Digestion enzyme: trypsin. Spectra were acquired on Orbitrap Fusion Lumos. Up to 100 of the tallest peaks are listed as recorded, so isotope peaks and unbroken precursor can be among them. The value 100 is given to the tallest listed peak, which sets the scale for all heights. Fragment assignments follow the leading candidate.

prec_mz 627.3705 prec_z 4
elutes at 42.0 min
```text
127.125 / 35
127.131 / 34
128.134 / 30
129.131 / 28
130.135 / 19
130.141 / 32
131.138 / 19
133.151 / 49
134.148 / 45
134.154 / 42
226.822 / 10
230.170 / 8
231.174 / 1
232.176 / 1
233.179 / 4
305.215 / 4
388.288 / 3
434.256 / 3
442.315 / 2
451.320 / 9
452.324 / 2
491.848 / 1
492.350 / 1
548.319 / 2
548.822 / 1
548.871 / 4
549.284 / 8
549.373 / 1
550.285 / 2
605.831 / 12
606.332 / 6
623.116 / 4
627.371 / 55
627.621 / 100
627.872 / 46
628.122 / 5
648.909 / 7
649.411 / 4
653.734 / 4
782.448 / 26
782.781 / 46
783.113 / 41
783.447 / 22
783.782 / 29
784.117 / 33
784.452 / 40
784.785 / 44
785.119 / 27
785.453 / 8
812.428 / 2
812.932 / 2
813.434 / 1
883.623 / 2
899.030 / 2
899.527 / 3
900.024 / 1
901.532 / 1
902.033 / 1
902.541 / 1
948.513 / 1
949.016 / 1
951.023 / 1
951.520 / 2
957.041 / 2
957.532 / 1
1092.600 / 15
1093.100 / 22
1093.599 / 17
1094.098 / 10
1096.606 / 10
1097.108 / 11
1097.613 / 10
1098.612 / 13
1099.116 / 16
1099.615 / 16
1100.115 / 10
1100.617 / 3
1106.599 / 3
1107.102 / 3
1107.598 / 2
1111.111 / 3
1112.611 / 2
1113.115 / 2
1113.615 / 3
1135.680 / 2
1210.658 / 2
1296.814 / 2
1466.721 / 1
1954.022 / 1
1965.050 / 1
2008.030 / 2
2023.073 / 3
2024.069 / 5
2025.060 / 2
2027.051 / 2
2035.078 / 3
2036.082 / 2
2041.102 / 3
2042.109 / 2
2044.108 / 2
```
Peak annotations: y1 +K(+304.21) 451.320; y2 +K(+304.21) 883.623; y2 2+ 442.315; y3 2+ +V 491.848; y4 2+ +N 548.871; y6 +AE 1296.814; y6 2+ 648.909; b1 +(+304.21)-E 434.256; b2 +D 549.284; b4 2+ +NK(+304.21) 548.319; b5 +D 1210.658; b5 2+ 605.831; b9 2+ 812.428; prec-NH3 4+ 623.116; prec 4+ 627.371; whole tag 305.215; reporter 127.125; reporter 127.131; reporter 128.134; reporter 129.131; reporter 130.135; reporter 130.141; reporter 131.138; reporter 133.151; reporter 134.148; reporter 134.154; y1 iso1 452.324; y3 2+ iso1 492.350; b4 2+ iso1 548.822; y4 2+ iso1 549.373; b2 iso1 550.285; b5 2+ iso1 606.332; prec 4+ iso1 627.621; prec 4+ iso2 627.872; prec 4+ iso3 628.122; y6 2+ iso1 649.411; b9 2+ iso1 812.932; b9 2+ iso2 813.434
Matches:
1) (+304.21)-EDNK(+304.21)DAENVK(+304.21)K(+304.21) (0.99)
Modifications: a TMTpro tag on the N-terminus, a TMTpro tag on K4, a TMTpro tag on K10 and a TMTpro tag on K11 | Monoisotopic mass: 2505.4545 Da | Precursor mass error: -0.6 ppm | Bond coverage: 8 of 10 | Measured neutral mass: 2505.453 Da | Stretches of unproven order: N3-K4, A6-E7